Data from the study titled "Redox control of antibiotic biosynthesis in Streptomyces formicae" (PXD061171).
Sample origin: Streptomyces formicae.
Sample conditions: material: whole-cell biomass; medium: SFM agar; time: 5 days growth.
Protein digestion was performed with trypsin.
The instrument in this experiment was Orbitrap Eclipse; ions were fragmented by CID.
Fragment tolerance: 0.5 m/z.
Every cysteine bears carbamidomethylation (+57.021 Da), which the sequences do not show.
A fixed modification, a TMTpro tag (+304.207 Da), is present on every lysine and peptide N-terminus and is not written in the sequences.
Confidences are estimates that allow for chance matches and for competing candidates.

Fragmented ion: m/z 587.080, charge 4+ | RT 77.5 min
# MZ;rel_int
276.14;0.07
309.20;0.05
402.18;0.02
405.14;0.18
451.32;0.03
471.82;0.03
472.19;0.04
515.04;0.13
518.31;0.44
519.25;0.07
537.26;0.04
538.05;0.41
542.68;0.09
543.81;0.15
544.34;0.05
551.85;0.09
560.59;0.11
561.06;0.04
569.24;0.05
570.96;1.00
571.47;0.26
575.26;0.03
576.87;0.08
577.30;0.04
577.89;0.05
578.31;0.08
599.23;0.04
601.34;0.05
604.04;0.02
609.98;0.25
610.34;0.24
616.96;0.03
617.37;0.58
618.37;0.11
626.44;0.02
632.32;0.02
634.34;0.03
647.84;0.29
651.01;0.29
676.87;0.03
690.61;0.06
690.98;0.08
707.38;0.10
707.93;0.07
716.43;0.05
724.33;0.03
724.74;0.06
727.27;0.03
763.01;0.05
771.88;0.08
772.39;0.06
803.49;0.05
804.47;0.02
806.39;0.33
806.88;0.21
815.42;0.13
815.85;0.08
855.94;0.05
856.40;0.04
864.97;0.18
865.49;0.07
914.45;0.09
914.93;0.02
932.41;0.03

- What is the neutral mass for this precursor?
  2344.291 Da. Working: subtract the proton mass 1.00728 from the m/z, then multiply by 4.

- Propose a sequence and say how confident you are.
  - TDRPVNDVVIESVVIETR, 99%

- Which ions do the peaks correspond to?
  y5 at 617.37, y4 at 518.31, b12-18(2+) at 806.39, b9(2+) at 651.01, b13(2+) at 864.97, y3 at 405.14, b12(2+) at 815.42, y5 iso1 at 618.37, b10(2+) at 707.38, b14(2+) or y8-18 at 914.45, b7(2+) at 551.85, y4 iso1 at 519.25, y2 at 276.14, y7 at 803.49, y6 at 716.43, y8 at 932.41, y7 iso1 at 804.47